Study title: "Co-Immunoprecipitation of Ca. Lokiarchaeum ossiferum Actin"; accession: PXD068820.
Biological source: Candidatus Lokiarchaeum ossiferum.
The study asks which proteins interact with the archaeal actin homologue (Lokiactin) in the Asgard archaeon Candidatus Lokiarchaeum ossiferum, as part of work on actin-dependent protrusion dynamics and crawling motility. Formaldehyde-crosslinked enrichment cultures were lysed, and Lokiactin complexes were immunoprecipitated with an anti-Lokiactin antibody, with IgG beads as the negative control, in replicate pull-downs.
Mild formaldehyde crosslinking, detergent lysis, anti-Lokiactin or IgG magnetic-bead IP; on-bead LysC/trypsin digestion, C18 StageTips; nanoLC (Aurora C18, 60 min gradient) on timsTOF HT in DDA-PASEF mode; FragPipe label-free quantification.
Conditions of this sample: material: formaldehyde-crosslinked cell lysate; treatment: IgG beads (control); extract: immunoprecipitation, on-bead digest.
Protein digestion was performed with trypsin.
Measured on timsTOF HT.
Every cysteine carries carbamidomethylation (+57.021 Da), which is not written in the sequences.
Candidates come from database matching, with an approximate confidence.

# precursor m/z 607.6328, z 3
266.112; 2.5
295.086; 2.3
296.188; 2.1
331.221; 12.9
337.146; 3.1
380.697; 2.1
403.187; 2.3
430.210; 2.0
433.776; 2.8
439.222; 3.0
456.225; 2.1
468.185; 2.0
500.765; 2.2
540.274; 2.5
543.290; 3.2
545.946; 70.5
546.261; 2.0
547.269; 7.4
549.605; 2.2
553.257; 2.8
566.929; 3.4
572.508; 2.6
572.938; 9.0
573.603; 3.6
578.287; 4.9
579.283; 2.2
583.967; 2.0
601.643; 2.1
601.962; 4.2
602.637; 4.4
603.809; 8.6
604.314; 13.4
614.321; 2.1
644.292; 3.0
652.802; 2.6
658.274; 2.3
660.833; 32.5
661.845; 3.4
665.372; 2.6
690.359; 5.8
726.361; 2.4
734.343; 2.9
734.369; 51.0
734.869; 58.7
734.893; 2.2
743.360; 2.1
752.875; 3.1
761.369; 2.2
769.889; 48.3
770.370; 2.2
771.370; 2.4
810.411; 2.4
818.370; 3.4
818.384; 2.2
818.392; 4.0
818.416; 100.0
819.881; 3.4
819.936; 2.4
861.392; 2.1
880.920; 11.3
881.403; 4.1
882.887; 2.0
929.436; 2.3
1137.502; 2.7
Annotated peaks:
y2 +RR 331.221
y6^2 380.697
y8^2 +FW 547.269
y9^2 +L 603.809
y10^2 +N 660.833
y11^2 +F 734.369
y12^2 +A 769.889
y13^2 +P 818.416
y13^3 545.946
y4-H2O 614.321
y6-NH3 743.360
y7-NH3 929.436
y12-NH3^2 761.369
b3-NH3 266.112
parent-NH3^3 601.962
internal NPAF 430.210
internal PAFNLF 690.359
y11^2+i 734.869
Proposed sequence: ANPAFNLFWAGWDRR, 0.99
Modifications: none
Theoretical neutral mass: 1819.8907 Da
Explained intensity: 73%
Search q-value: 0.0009
Measured neutral mass: 1819.877 Da
Peptide ends: one end was not made by the enzyme